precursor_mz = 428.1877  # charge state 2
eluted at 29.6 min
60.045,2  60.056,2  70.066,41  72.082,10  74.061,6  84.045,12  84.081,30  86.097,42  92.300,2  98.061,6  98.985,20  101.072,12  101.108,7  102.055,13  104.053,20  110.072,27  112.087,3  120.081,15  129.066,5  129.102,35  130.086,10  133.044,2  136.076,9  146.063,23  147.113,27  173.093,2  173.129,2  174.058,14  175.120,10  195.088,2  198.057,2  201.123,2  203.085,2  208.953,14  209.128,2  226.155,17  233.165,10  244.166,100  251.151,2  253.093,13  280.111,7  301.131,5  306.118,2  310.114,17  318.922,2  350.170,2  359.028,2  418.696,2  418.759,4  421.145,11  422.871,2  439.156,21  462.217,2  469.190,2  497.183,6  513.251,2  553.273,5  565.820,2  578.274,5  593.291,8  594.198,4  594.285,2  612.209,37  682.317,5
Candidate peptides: {"[Acetyl]-MEGHDPK": 0.99}
Monoisotopic mass: 854.3593 Da | Cleavages seen: 5 of 6 | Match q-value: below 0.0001 | Protein match: Heterogeneous nuclear ribonucleoprotein A3 (Gm6793, B2RXM2) | Position in protein: 1-7 | Taxon: Mus musculus | Neutral mass: 854.361 Da
Fragment annotation:
60.045,2[unknown]  60.056,2[unknown]  70.066,41[immonium P]  72.082,10[unknown]  74.061,6[unknown]  84.045,12[immonium E-H2O]  84.081,30[immonium K-NH3]  86.097,42[unknown]  92.300,2[unknown]  98.061,6[unknown]  98.985,20[unknown]  101.072,12[unknown]  101.108,7[immonium K]  102.055,13[immonium E]  104.053,20[immonium M]  110.072,27[immonium H]  112.087,3[unknown]  120.081,15[unknown]  129.066,5[unknown]  129.102,35[y1-H2O]  130.086,10[y1-NH3]  133.044,2[unknown]  136.076,9[unknown]  146.063,23[a1]  147.113,27[y1]  173.093,2[unknown]  173.129,2[unknown]  174.058,14[b1]  175.120,10[unknown]  195.088,2[internal-GH]  198.057,2[unknown]  201.123,2[unknown]  203.085,2[unknown]  208.953,14[unknown]  209.128,2[unknown]  226.155,17[y2-H2O]  233.165,10[unknown]  244.166,100[y2]  251.151,2[unknown]  253.093,13[internal-HD]  280.111,7[unknown]  301.131,5[unknown]  306.118,2[unknown]  310.114,17[internal-GHD]  318.922,2[unknown]  350.170,2[unknown]  359.028,2[unknown]  418.696,2[unknown]  418.759,4[unknown]  421.145,11[unknown]  422.871,2[unknown]  439.156,21[internal-EGHD]  462.217,2[unknown]  469.190,2[a4]  497.183,6[b4]  513.251,2[unknown]  553.273,5[y5]  565.820,2[unknown]  578.274,5[unknown]  593.291,8[unknown]  594.198,4[b5-H2O]  594.285,2[unknown]  612.209,37[b5]  682.317,5[y6]

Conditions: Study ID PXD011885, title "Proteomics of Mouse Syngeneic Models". Origin (species): Mus musculus. Sample details: strain: CT26; tumor type: colorectal cancer; extract: membrane-enriched fraction. Proteolytic enzyme: trypsin. Which instrument and fragmentation? Q Exactive and HCD.